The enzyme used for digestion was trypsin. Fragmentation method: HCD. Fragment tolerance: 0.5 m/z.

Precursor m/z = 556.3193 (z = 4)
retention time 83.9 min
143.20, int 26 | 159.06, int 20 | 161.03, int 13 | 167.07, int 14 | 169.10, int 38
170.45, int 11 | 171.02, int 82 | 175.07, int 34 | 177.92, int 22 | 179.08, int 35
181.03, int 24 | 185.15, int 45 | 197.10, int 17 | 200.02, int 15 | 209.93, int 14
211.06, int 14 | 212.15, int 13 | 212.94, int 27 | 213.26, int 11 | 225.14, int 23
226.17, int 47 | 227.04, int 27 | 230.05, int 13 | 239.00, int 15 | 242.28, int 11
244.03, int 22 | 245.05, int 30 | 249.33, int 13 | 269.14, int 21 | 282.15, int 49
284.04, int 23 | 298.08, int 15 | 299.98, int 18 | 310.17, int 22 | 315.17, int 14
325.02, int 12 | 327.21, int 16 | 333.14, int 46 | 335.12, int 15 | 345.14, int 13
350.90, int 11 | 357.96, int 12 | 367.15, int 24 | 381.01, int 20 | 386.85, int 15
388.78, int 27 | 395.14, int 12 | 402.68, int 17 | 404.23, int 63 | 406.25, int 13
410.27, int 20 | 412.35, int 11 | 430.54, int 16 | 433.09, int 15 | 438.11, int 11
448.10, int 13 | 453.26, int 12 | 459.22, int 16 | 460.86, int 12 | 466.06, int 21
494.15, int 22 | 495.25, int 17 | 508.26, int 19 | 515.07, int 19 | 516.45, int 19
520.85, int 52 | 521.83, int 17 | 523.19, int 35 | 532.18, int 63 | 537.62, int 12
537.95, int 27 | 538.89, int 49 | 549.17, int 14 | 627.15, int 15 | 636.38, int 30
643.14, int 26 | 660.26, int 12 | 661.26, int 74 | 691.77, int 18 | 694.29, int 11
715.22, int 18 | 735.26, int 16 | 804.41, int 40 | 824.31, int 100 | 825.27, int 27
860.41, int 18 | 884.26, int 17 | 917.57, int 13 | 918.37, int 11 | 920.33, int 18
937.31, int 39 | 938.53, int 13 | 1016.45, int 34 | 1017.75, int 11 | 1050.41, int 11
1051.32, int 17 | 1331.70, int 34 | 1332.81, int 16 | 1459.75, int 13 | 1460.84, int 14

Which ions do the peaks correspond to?
175.07 → y1 +R
333.14 → y3 +AS
167.07 → y3 2+
404.23 → y4 +A
532.18 → y5 +Q
661.26 → y6 +E
824.31 → y7 +Y
937.31 → y8 +L
1050.41 → y9 +L
1331.70 → y12 +PLA
1459.75 → y13 +K
171.02 → b2 +AV
367.15 → b4 +VP
244.03 → y2-H2O
245.05 → y2-NH3
825.27 → y7 iso1
1332.81 → y12 iso1
1460.84 → y13 iso1

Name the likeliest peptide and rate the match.
1. AVVPDPALKPLALLYEQAASR (99%)

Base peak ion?
m/z: 824.31 | Ion: y7 | Description: the last 7 residues (YEQAASR), charge 1+

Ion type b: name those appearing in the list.
b2 and b4.